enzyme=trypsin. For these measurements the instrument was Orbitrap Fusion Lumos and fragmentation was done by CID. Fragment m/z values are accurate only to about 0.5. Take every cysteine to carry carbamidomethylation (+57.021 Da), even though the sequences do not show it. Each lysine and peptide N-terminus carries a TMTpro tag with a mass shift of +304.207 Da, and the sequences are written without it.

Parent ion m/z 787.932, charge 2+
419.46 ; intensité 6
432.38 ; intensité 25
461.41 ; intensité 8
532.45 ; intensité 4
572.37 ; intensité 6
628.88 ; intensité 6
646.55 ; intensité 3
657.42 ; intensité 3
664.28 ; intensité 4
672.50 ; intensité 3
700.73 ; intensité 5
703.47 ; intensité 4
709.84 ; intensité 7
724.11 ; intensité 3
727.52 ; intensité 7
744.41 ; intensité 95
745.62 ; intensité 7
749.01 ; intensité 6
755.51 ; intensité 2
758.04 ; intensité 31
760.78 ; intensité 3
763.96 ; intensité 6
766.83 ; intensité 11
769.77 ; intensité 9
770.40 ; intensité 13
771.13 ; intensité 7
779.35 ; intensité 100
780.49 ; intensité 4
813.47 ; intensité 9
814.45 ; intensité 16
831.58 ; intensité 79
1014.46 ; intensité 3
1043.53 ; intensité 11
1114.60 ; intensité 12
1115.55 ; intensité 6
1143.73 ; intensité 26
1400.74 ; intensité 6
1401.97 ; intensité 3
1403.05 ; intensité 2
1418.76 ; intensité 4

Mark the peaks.
432.38: y4+
703.47: y7+ +AAE
831.58: y8+ +Q
1043.53: y10+ +PD
1114.60: y11+ +A
461.41: b1+ +R
532.45: b2+ +A
744.41: b4+ +PD
1014.46: b7+ +QAA
1143.73: b8+ +E
1400.74: b11+ +IGS
813.47: y8-H2O+
814.45: y8-NH3+
727.52: b4-NH3+
779.35: p-H2O++
1115.55: y11+ 13C

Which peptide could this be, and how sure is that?
  RAPDQAAEIGSR, high